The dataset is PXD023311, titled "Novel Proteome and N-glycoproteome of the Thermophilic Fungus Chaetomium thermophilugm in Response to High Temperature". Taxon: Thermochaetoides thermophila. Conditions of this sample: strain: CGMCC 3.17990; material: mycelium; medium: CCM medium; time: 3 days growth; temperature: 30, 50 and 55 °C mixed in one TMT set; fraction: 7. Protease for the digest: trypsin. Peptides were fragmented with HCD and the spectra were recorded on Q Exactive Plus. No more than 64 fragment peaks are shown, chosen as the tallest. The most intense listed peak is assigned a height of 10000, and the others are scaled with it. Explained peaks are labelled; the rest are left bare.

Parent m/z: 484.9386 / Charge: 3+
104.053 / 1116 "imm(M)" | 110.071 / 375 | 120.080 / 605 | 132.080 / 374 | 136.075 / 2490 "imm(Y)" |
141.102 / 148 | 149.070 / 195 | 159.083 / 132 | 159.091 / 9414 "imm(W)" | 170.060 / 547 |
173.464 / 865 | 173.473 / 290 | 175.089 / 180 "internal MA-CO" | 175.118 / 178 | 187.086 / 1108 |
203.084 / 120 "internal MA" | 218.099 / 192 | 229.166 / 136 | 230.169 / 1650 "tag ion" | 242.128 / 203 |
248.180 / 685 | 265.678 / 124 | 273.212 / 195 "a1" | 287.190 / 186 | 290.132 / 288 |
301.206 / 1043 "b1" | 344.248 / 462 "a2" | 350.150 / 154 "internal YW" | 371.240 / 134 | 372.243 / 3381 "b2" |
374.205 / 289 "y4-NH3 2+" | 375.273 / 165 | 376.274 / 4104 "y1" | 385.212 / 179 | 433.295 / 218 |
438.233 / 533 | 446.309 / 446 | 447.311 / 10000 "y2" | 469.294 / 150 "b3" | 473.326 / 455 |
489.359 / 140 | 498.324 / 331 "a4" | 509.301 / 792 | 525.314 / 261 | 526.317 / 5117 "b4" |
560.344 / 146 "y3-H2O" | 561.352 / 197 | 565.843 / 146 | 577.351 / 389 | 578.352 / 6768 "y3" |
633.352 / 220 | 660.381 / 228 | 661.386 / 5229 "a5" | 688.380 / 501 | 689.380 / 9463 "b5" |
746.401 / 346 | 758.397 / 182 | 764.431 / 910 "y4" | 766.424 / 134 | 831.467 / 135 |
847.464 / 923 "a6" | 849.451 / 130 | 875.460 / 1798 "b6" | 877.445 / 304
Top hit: (+229.16)-AAPGYWMAK(+229.16)
Estimated confidence: 99%
Competing matches: n/a
Modifications: a TMT 6/10/11-plex tag on the N-terminus and a TMT 6/10/11-plex tag on K9 | Elemental formula: C63[13C]8H107N13[15N]2O15S | Monoisotopic mass: 1451.8001 Da | Intensity explained: 84% | Bonds covered: 8 of 8 | Source protein: Alpha-1,4 glucan phosphorylase (CTHT_0039120, G0S3W5) | Location: 662-670 | Observed mass: 1451.794 Da | Order taken from the database: none